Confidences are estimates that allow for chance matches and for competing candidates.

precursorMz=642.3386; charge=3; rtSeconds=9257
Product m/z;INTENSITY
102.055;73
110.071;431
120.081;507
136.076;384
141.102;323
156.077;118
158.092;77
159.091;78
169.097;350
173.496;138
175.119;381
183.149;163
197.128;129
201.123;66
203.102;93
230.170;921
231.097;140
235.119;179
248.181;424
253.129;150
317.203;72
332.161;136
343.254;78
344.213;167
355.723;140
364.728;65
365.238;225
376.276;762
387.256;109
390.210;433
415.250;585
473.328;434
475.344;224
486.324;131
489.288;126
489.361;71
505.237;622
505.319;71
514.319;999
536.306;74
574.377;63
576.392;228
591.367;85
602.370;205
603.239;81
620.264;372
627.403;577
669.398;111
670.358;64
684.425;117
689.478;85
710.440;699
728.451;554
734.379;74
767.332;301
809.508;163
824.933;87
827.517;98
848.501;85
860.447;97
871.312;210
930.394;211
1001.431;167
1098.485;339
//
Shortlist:
#1 [TMT6plex]-NAVITVPAYFN[Deamidated]DSQR: 0.99
Formula: C83[13C]4H134N21[15N]O27
Monoisotopic mass: 1923.9893 Da
Mass error: +2.4 ppm
Share of listed intensity explained: 63%
Cleavages seen: 13 of 14
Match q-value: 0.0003
Measured neutral mass: 1923.994 Da
Marked peaks: b3 514.319 | tag ion 230.170 | b5-H2O 710.440 | y4 505.237 | b2 415.250 | b4 627.403 | b5 728.451 | imm(F) 120.081 | y3 390.210 | imm(Y) 136.076 | y1 175.119 | y5 620.264 | int(PA) 169.097 | y9 1098.485 | int(PA-CO) 141.102 | y6 767.332 | y7 930.394 | b1 344.213 | y8 1001.431 | b6-H2O 809.508 | int(PAY) 332.161 | a3 486.324 | int(VP) 197.128 | a2 387.256 | b6 827.517 | y5-NH3 603.239 | y1-NH3 158.092 | int(TV) 201.123

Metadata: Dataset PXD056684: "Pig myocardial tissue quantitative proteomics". Species: Sus scrofa domesticus. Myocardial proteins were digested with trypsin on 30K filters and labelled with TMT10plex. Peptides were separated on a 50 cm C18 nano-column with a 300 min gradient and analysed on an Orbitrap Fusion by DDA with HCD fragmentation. Recorded for this sample: strain: Large White; material: myocardial tissue. The peptides come from proteins digested with trypsin. MS2 spectra: HCD, acquired on Orbitrap Fusion.